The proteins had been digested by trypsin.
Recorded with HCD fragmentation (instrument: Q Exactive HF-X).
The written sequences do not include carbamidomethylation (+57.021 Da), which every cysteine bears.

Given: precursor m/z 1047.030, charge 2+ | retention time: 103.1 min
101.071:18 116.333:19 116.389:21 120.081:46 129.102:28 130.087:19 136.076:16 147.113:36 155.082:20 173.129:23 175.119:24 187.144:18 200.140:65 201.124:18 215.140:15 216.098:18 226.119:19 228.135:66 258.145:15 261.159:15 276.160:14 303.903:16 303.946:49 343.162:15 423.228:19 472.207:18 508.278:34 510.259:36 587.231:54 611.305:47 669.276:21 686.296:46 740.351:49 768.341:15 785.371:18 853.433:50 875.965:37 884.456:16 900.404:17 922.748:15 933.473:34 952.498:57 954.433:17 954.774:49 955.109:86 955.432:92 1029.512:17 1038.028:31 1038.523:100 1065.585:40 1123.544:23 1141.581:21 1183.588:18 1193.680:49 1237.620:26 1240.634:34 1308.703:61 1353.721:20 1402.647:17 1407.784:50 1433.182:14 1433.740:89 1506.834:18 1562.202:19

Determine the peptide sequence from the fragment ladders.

At charge 2+, a precursor m/z of 1047.030 gives a neutral mass of 2092.045 Da.

Reading from the C-terminal end, the y series starts at water plus a proton (19.018):
y1 147.113: +128.095 = K
y2 276.160: +129.047 = E
y3 423.228: +147.068 = F
y4 510.259: +87.031 = S
y5 611.305: +101.046 = T
y6 740.351: +129.046 = E
y7 853.433: +113.082 = L/I
y8 952.498: +99.065 = V
y9 1065.585: +113.087 = L/I
y10 1193.680: +128.095 = K
y11 1308.703: +115.023 = D
y12 1407.784: +99.081 = V
y13 1506.834: +99.050 = V
Last y ion to whole peptide (MH+): 586.22 = a gap, not read here

From a start of one proton (1.007), the b ions read from the N-terminal end:
b2 228.135: +227.128 = possibly A + R, or L/I + N, or Q + V (order not shown)
b3 343.162: +115.027 = D
b4 472.207: +129.045 = E
b5 587.231: +115.024 = D
b6 686.296: +99.065 = V
b7 785.371: +99.075 = V
b8 900.404: +115.033 = D
b10 1141.581: +241.177 = possibly K + L/I (order not shown)
b11 1240.634: +99.053 = V
b12 1353.721: +113.087 = L/I

From these steps alone: [gap 227.128]DEDVVDKLVLETSFEK. Each L may be isoleucine.

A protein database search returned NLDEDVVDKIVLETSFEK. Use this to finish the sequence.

NL accounts for the 227.128 gap (calc. 227.127).
The whole peptide comes to 2092.058 Da, against 2092.045 measured.

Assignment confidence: 0.90
Peak assignments:
  120.081 F immonium
  129.102 y(1)-H2O
  130.087 y(1)-NH3
  147.113 y(1)
  200.140 a(2)
  228.135 b(2)
  258.145 y(2)-H2O
  276.160 y(2)
  343.162 b(3)
  423.228 y(3)
  472.207 b(4)
  510.259 y(4)
  587.231 b(5)
  611.305 y(5)
  669.276 b(6)-NH3
  686.296 b(6)
  740.351 y(6)
  768.341 b(7)-NH3
  785.371 b(7)
  853.433 y(7)
  875.965 y(15)++
  900.404 b(8)
  933.473 y(16)++
  952.498 y(8)
  1038.028 precursor-H2O++
  1038.523 precursor-NH3++
  1065.585 y(9)
  1141.581 b(10)
  1193.680 y(10)
  1240.634 b(11)
  1308.703 y(11)
  1353.721 b(12)
  1407.784 y(12)
  1506.834 y(13)